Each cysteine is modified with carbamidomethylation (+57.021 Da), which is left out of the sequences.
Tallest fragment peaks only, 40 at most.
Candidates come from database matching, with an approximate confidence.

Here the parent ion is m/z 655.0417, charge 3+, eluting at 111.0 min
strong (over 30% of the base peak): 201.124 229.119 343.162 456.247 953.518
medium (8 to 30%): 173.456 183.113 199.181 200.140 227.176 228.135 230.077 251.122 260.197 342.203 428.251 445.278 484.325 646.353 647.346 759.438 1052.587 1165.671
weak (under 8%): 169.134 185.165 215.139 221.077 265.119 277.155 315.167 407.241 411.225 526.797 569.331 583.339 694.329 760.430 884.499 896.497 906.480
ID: DLIIDNIIVGHISNGQIK selected as M+1
Confidence in the match: 90%
Modified residues: none; Bond coverage: 10 of 17; Stretches of unproven order: D1-L2, I4-I7, S13-N14, G15-Q16, I17-K18
Ion assignments: int. LI-CO = 199.181, int. NI-CO = 200.140, a2+ = 201.124, int. LI = 227.176, int. NI = 228.135, b2+ = 229.119, int. DN = 230.077, y2+ = 260.197, y6-NH3++ = 315.167, b3+ = 342.203, int. IDN = 343.162, int. IVGH = 407.241, y4-NH3+ = 428.251, y4+ = 445.278, int. IIDN = 456.247, y10++ = 526.797, y11++ = 583.339, y6+ = 646.353, y7+ = 759.438, y8+ = 896.497, y9+ = 953.518, y10+ = 1052.587, y11+ = 1165.671

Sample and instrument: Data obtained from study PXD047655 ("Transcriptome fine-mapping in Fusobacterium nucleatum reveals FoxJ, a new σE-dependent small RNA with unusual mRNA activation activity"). The sample was prepared from Fusobacterium nucleatum subsp. nucleatum ATCC 23726. Sample conditions: strain: ATCC 23726; material: cells; genome: NZ_CP028109.1. Proteins were cut into peptides with trypsin. Instrument: Orbitrap Fusion, HCD.